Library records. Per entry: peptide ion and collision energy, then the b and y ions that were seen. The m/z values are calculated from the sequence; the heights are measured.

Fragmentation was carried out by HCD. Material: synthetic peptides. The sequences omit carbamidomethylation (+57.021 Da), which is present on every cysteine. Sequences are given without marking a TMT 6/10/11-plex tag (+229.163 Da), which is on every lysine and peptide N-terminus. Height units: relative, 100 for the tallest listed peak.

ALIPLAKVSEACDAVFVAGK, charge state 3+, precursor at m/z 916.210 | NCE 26
301.207	12	b1+
376.276	7	y1+
414.291	23	b2+
433.297	25	y2+
504.334	30	y3+
527.375	68	b3+
583.407	10	b7++
603.403	17	y4+
632.941	21	b8++
676.458	10	b9++
737.512	3	b5+
740.979	33	b10++
750.471	34	y5+
776.497	17	b11++
808.549	2	b6+
849.540	11	y6+
856.513	10	b12++
914.026	68	b13++
920.577	29	y7+
949.545	26	b14++
970.040	4	y14++
999.079	52	b15++
1005.558	5	y15++
1035.604	5	y8+
1062.100	2	y16++
1072.613	28	b16++
1110.627	100	y17++
1122.147	26	b17++
1157.666	21	b18++
1167.169	12	y18++
1186.177	5	b19++
1195.634	8	y9+
1223.711	12	y19++
1266.671	9	y10+
1395.714	3	y11+
1581.814	2	y13+

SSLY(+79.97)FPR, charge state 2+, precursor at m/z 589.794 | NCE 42
175.119	59	y1+
272.172	51	y2+
317.202	28	b1+
404.234	44	b2+
419.240	14	y3+
517.318	100	b3+
662.270	9	y4+
760.348	61	b4+
775.354	8	y5+
862.386	17	y6+
907.416	15	b5+

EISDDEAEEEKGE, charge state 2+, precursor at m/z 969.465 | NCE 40
359.213	100	b1+
472.297	27	b2+
559.329	12	b3+
562.340	33	y3+
674.356	35	b4+
691.382	22	y4+
789.383	42	b5+
820.425	15	y5+
867.428	3	b11++
895.938	2	b12++
918.425	17	b6+
949.468	9	y6+
989.462	9	b7+
1020.505	10	y7+
1118.505	12	b8+
1149.547	8	y8+
1247.548	8	b9+
1264.574	6	y9+
1376.590	5	b10+
1379.601	2	y10+
1466.633	4	y11+
1579.717	1	y12+

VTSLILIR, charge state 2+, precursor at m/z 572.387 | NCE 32
175.119	100	y1+
288.203	5	y2+
329.239	39	b1+
401.287	5	y3+
430.286	9	b2+
514.371	4	y4+
517.318	9	b3+
627.455	4	y5+
630.402	43	b4+
714.487	11	y6+
743.486	75	b5+
815.535	50	y7+
856.570	70	b6+
969.655	22	b7+